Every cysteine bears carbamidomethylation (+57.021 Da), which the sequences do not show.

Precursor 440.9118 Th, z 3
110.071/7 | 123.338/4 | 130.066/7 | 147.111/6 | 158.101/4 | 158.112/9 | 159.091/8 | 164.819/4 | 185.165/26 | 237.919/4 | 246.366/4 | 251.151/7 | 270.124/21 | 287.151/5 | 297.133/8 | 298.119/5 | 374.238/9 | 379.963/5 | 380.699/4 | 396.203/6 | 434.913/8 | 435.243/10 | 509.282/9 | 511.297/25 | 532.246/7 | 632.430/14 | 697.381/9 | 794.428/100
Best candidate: QWVIPWHLNK [0.99]
Mods: none
Formula: C65H93N17O13
Error: -0.2 ppm
Matched intensity: 66%
From protein: Large ribosomal subunit protein uL29m (MRPL47, Q9HD33)
Location: 183-192
Protein's organism: Homo sapiens
Observed mass: 1319.714 Da
Annotation:
immonium H: 110.07
y1: 147.11
immonium W: 159.09
internal-HL: 251.15
a2: 287.15
b2-H2O: 297.13
b2-NH3: 298.12
y3: 374.24
b3-H2O: 396.20
prec-H2O^3: 434.91
prec-NH3^3: 435.24
b4-H2O: 509.28
y4: 511.30
y5: 697.38
y6: 794.43

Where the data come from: Derived from Homo sapiens. The sample: strain: HEK293; material: nuclear extract; extract: biotinylated RNA oligonucleotide pull-down. Protease used: trypsin. Instrument: Q Exactive. Fragments with a clear isotope pattern were recalculated as singly charged ions.